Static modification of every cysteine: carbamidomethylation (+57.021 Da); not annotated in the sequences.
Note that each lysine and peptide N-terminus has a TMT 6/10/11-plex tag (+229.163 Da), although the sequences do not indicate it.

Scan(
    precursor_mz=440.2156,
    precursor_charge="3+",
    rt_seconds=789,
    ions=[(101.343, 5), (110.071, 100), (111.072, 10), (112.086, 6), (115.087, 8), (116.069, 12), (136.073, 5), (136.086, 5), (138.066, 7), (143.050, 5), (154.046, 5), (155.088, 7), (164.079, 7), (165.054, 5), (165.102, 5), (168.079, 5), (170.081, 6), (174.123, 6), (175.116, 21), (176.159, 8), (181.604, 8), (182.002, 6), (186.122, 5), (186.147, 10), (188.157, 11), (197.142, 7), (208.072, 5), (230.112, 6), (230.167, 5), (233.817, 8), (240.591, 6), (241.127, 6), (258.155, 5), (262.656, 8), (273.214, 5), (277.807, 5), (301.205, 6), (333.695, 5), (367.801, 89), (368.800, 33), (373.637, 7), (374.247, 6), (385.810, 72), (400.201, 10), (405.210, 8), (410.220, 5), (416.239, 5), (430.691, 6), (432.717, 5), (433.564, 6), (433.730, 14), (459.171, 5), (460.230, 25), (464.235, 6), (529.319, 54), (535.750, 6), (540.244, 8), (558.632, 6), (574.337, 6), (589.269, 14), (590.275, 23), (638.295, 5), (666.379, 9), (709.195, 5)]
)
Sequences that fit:
1) ALDHEAM[Oxidation]MR (0.45)
2) ALDHEAMM[Oxidation]R (0.40)
Observed mass: 1317.625 Da
Annotated peaks, assuming the first:
Imm-H: 110.071
Imm-R-NH3: 112.086
y(1): 175.116
a(1): 273.214
b(1): 301.205
b(4)++: 333.695
b(6)++: 433.730
y(4)-CH4SO: 460.230
b(3): 529.319
b(4): 666.379

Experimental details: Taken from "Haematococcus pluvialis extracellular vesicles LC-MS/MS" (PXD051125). Sample details: organism: Haematococcus pluvialis; material: extracellular vesicles from culture medium; treatment: high light (350 µmol/m2/s) and sodium acetate (45 mM) stress; extract: exosome protein extraction kit, tryptic peptides; method: TMT labelling, HPLC fractionation, LC-MS/MS. The enzyme used for digestion was trypsin.